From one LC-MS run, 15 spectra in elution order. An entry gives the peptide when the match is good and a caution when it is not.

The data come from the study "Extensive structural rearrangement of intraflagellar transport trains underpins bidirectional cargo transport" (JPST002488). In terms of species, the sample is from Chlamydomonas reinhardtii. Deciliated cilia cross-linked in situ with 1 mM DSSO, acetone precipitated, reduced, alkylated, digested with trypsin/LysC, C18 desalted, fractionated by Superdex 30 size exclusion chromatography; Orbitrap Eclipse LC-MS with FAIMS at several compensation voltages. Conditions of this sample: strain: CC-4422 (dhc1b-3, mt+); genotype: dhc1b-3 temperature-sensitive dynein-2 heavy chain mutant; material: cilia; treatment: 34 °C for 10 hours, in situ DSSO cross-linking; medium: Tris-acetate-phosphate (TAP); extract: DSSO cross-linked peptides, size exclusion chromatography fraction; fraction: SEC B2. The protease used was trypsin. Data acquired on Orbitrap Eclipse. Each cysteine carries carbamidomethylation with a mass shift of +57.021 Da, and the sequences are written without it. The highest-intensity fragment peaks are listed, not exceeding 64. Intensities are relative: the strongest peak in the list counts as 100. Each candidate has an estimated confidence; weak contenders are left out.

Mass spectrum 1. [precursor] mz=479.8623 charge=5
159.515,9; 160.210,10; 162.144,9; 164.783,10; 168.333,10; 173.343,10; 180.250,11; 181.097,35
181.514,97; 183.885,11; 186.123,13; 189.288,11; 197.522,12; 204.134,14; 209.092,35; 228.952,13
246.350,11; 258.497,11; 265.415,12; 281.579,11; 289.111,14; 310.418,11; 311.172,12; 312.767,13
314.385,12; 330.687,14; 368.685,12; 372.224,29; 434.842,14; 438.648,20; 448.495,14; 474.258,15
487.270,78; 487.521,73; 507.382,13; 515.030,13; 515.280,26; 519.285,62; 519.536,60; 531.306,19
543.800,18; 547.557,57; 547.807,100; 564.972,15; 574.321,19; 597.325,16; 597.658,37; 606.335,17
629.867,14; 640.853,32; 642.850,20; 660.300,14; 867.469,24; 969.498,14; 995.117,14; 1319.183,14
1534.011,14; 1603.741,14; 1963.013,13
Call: [Gln->pyro-Glu]-QPLQRPLSAHHSHIRNPAPAGK
Confidence in the match: high
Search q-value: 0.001
Explained peaks:
181.097	a2+
186.123	y2-H2O+
204.134	y2+
209.092	b2+
372.224	y4+
564.972	y16+++
574.321	y11++
597.325	y17+++
606.335	b5+
642.850	y12++

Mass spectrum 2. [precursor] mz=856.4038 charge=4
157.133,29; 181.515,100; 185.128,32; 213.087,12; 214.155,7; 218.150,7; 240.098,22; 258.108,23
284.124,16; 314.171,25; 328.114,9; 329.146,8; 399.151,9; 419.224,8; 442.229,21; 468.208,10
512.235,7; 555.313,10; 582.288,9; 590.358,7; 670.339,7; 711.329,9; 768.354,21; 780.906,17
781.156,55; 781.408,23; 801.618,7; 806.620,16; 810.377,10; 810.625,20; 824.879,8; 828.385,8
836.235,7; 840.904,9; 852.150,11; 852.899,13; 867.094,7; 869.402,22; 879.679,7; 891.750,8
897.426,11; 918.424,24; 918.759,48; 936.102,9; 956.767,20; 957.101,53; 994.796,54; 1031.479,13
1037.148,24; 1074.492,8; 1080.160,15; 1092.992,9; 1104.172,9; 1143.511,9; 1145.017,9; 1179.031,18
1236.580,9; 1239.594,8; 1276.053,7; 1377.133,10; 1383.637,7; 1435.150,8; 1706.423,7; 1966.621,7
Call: LAEQLDPDAIATICKEHGAMLEM[Oxidation]TGEYSNAK
Confidence in the match: low
Other contenders: LAEQLDPDAIATICKEHGAM[Oxidation]LEMTGEYSNAK (very low)
Explained peaks for the leading candidate:
157.133	a2+
185.128	b2+
218.150	y2+
284.124	int(PDA)
314.171	b3+
328.114	int(DPD)
329.146	int(AEQ)
399.151	int(DPDA)
419.224	y4+
442.229	b4+
555.313	b5+
582.288	y5+
670.339	b6+
711.329	y6+
768.354	y7+
810.377	y29++++
810.625	y29++++ isotope
852.150	prec-NH3++++
869.402	y8+
918.424	y25+++
918.759	y25+++ isotope
956.767	y26+++
957.101	y26+++ isotope
1037.148	y28+++
1080.160	y29+++
1092.992	y19++
1143.511	y20++
1179.031	y21++
1377.133	y25++

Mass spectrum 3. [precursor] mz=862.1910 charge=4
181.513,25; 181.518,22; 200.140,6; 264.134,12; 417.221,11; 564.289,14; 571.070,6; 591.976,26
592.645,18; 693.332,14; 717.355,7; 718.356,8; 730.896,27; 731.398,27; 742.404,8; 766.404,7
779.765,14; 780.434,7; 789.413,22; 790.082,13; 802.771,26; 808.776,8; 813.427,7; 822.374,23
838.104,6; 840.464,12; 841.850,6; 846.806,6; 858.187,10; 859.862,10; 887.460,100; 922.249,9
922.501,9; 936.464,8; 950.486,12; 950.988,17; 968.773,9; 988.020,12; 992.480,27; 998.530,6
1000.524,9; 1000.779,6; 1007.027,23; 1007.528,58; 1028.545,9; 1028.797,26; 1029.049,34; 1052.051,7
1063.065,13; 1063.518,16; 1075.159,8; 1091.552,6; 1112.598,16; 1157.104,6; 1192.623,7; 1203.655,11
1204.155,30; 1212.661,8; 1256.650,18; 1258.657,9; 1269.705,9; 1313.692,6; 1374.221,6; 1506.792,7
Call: KEQRPLPPMPPELEAGELPTTAAGIEEFNQR
Confidence in the match: high
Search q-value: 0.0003
Explained peaks:
417.221	y3+
564.289	y4+
693.332	y5+
717.355	y13++
813.427	b14-NH3++
822.374	y6+
950.486	b17++
950.988	b17++ isotope
992.480	y8+
1007.027	b18++
1063.518	y9+

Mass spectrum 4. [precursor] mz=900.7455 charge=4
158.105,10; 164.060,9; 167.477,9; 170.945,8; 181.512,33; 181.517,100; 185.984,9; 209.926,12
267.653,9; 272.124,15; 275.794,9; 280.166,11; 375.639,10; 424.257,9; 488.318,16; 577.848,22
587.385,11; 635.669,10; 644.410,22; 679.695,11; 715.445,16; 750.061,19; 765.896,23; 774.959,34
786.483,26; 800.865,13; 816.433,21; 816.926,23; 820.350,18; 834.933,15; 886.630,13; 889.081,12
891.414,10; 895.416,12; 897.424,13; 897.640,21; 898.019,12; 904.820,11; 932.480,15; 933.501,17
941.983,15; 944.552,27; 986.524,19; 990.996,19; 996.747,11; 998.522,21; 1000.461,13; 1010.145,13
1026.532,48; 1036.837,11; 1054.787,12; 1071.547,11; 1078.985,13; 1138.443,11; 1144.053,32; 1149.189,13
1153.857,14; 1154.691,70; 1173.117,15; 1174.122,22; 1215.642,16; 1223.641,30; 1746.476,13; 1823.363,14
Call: AAELPKGTVRPDYMPPASLGPPVTPLSAAAGVLVTR
Confidence in the match: high
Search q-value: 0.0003
Explained peaks:
272.124	b3+
488.318	y4+
577.848	y12++
587.385	y5+
644.410	y6+
715.445	y7+
774.959	y16++
786.483	y8+
932.480	b18-H2O++
944.552	y10+
1026.532	b20++
1154.691	y12+
1173.117	b23++
1223.641	b24++

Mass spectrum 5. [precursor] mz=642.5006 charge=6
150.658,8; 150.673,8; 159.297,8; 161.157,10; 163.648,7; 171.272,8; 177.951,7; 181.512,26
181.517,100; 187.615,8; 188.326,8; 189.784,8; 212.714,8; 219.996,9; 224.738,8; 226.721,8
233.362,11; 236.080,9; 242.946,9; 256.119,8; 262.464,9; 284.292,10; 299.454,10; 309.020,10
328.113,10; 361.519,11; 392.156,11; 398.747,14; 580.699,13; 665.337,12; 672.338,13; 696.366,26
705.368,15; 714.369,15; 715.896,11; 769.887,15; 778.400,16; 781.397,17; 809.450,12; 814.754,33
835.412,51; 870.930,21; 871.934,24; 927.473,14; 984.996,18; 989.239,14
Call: TAHSTVVLSDGELVVFGGINLADQNDLNDIYYLRK
Confidence in the match: low
Explained peaks:
696.366	b7+
705.368	b14++
781.397	y20+++
809.450	b8+
835.412	y13++
870.930	y14++
927.473	y15++

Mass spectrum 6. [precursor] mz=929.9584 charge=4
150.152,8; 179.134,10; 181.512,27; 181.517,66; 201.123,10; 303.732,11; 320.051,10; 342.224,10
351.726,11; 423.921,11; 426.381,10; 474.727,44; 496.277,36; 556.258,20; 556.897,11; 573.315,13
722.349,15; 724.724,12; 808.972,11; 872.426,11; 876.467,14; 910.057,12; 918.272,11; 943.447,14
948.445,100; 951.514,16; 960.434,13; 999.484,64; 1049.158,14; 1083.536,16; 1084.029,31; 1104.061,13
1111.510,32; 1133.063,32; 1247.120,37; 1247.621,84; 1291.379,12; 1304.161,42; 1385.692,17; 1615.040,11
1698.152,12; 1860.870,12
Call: SLDYVFVSHTEPDHSGLIPAVLDLYPEATVCGSK
Confidence in the match: low
Explained peaks:
201.123	b2+
474.727	y9++
496.277	int(PAVLD)
556.258	y10++
722.349	y7+
948.445	y9+
999.484	b18++
1083.536	b20++
1084.029	b20++ isotope
1111.510	y10+
1133.063	b21++
1247.120	b23++
1247.621	b23++ isotope

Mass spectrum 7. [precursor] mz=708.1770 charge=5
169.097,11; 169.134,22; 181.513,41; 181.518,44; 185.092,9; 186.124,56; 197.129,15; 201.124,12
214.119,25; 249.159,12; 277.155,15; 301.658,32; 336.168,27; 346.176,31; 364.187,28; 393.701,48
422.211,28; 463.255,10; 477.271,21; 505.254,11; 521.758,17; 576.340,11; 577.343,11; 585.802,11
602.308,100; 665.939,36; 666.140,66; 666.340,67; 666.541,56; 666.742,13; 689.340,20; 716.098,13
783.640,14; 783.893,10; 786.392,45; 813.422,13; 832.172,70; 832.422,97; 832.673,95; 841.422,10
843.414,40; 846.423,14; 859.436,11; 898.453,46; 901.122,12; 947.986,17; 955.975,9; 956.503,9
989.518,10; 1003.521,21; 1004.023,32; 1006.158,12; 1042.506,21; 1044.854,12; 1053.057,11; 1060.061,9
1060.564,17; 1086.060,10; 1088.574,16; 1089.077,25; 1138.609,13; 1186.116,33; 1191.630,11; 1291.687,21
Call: LSYIVPGNVHDEEVELAVHLGVPLLGPSPAVCR
Confidence in the match: high
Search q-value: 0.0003
Explained peaks:
201.124	b2+
301.658	y5++
336.168	y6-H2O++
346.176	b3-H2O+
364.187	b3+
393.701	y7++
422.211	y8++
463.255	int(SYIV)
477.271	b4+
505.254	y4+
576.340	b5+
602.308	y5+
689.340	y6+
786.392	y7+
843.414	y8+
956.503	y9+
1186.116	b22++

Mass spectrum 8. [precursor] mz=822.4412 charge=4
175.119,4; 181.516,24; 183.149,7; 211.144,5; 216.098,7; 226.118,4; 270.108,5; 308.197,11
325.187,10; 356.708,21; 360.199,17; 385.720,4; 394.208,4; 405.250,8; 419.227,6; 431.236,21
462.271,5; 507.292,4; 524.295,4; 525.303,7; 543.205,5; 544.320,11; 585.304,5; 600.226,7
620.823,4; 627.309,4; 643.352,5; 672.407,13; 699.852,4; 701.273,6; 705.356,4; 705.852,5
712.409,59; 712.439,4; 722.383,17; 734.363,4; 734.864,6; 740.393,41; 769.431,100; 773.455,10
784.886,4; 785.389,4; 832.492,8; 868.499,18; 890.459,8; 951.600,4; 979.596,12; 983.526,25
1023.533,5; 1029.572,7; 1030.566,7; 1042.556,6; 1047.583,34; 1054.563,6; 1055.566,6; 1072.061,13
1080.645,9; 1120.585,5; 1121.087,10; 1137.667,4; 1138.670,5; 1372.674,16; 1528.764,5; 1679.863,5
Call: SQPINSLPPLPPPLGPITGPDGSADVGPALAGGAR
Confidence in the match: very high
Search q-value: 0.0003
Explained peaks:
175.119	y1+
183.149	int(PI-CO)
211.144	int(PI)
216.098	b2+
226.118	int(QP)
270.108	int(GPD)
308.197	int(LPP)
325.187	int(PIN)
356.708	y8++
360.199	y4+
405.250	int(PPLP)
431.236	y5+
462.271	int(PPPLG)
525.303	int(PINSL)
543.205	int(PDGSAD)
544.320	y6+
627.309	b6+
705.852	y16++
712.409	y8+
722.383	b7-H2O+
734.363	y17++
734.864	y17++ isotope
740.393	b7+
769.431	y9+
784.886	y18++
785.389	y18++ isotope
868.499	y10+
983.526	y11+
1023.533	y23++
1029.572	b10-H2O+
1030.566	b10-NH3+
1047.583	b10+
1054.563	y12+
1055.566	y12+ isotope
1072.061	y24++
1120.585	y25++
1121.087	y25++ isotope

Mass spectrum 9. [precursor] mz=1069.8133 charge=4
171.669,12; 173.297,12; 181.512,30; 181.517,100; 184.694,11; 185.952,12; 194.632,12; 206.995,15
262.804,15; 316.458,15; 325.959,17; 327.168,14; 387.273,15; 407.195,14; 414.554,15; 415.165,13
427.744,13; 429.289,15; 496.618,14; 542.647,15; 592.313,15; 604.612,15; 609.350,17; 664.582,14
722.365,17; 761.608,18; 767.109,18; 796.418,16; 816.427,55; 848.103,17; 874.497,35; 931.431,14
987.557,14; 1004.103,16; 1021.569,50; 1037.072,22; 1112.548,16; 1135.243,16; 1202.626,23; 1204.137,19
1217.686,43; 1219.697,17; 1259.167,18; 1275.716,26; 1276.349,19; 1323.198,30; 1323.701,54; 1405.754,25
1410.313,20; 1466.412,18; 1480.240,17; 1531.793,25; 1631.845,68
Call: WLGDLHKLNVSPIIGPPYACTAIQPEMGPVFGSTELVIR
Confidence in the match: low
Explained peaks:
387.273	y3+
415.165	int(PEMG)
609.350	y11++
722.365	b6+
816.427	y15++
874.497	y8+
1021.569	y9+
1202.626	b22++
1217.686	y11+
1259.167	b23++
1323.198	b24++
1323.701	b24++ isotope
1405.754	y13+
1631.845	y15+

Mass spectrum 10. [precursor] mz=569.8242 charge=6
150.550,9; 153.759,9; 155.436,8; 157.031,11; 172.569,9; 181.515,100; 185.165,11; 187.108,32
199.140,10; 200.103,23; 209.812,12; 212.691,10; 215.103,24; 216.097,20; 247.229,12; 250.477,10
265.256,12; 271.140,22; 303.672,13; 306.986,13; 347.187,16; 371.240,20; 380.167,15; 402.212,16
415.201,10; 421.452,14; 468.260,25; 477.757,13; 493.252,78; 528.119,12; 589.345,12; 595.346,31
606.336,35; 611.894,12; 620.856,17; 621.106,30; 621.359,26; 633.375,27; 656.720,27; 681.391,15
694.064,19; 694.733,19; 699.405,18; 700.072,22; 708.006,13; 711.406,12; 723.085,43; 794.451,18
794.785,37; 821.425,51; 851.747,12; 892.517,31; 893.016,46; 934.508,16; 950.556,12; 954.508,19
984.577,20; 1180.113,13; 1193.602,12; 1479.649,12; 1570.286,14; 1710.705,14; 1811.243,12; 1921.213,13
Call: HNAGILSQLVDVAQAIPHLAGLLKPELPM[Oxidation]PVR
Confidence in the match: high
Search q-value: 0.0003
Explained peaks:
271.140	int(AQA)
303.672	b6++
347.187	b7++
371.240	y3+
380.167	b4+
402.212	b8-H2O++
477.757	y8++
493.252	b5+
589.345	y10-H2O++
595.346	y16+++
606.336	b6+
656.720	y18+++
699.405	y19+++
723.085	y20+++
794.451	y22+++
794.785	y22+++ isotope
821.425	b8+
892.517	y16++
893.016	y16++ isotope
934.508	b9+
954.508	y8+
984.577	y18++

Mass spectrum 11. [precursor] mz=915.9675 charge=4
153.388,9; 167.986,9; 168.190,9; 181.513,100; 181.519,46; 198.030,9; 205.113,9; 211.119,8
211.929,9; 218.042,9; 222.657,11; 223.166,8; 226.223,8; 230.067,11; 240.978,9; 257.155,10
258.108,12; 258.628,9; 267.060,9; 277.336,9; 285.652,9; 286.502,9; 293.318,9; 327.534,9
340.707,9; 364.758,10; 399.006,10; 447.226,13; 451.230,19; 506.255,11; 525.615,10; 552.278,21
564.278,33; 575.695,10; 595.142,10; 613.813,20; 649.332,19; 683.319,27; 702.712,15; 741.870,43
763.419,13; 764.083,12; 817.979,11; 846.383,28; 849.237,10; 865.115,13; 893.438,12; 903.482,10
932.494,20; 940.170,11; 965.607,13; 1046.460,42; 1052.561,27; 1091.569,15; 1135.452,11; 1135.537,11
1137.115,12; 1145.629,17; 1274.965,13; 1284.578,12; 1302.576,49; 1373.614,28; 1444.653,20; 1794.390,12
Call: AADKHDALAYAVANAPLIGLAGLAAGAQEAYMTFER
Confidence in the match: high
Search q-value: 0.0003
Explained peaks:
258.108	b3+
447.226	b9++
451.230	y3+
552.278	y4+
564.278	b11++
613.813	b12++
649.332	b13++
683.319	y5+
741.870	b15++
763.419	b24+++
846.383	y6+
903.482	b18++
1046.460	y8+
1052.561	b22++
1284.578	y11-H2O+
1302.576	y11+
1373.614	y12+
1444.653	y13+

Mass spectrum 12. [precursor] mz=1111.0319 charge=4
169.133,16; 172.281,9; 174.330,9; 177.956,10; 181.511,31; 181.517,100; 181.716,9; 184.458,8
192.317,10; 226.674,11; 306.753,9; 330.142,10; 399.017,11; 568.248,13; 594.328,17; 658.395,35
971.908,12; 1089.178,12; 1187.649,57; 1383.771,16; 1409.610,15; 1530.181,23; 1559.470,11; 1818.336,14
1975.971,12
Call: DSDFFGSEKHCLEYMLSQTPDITDIQPVPDAFVPMIGIK
Confidence in the match: low
Explained peaks:
594.328	y11++
658.395	y6+
971.908	b16-NH3++
1187.649	y11+
1383.771	y13+

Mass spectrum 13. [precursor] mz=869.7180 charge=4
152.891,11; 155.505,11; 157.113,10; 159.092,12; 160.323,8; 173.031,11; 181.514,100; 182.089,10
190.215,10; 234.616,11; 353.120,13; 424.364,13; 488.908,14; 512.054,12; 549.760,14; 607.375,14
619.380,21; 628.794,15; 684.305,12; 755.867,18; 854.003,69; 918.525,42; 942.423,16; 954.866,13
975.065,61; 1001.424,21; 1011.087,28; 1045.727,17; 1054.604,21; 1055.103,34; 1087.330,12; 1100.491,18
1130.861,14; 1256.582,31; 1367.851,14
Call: ASPEVCEEVVVGLSALEPVAGVFAHPVIPLVYK
Confidence in the match: low
Explained peaks:
619.380	y5+
854.003	y16++
918.525	y17++
975.065	y18++
1001.424	b9+
1100.491	b10+
1256.582	b12+

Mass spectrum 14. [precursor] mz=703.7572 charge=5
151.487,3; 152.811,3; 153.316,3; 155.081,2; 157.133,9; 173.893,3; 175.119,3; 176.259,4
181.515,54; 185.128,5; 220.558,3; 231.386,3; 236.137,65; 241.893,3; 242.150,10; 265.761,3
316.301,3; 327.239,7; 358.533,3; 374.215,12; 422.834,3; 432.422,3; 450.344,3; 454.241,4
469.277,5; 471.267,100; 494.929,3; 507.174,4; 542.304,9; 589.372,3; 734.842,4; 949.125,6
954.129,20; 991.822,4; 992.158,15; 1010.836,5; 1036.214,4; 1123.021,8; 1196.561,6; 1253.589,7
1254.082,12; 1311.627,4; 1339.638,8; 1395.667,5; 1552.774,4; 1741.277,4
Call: ALGLNFGGDSLEAIEHDLKNLFAFDGDLAPGAAR
Confidence in the match: low
Explained peaks:
155.081	int(PG)
157.133	a2+
175.119	y1+
185.128	b2+
236.137	y5++
242.150	b3+
374.215	y4+
454.241	y5-NH3+
469.277	b5+
471.267	y5+
542.304	y6+
954.129	b27+++
991.822	b28+++

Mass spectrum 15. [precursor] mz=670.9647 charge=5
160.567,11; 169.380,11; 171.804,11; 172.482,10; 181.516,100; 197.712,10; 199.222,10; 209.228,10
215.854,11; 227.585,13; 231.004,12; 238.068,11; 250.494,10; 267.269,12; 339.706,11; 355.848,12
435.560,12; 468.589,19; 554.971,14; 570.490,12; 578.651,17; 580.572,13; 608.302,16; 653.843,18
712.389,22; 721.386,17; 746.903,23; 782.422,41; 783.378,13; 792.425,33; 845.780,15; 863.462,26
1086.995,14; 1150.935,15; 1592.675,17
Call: ATHKEDTLVEALLAAVAAAGITGGNLAALNEFAK
Confidence in the match: high
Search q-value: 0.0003
Explained peaks:
554.971	b16+++
578.651	b17+++
608.302	y5+
721.386	y6+
746.903	b14++
782.422	b15++
792.425	y7+
863.462	y8+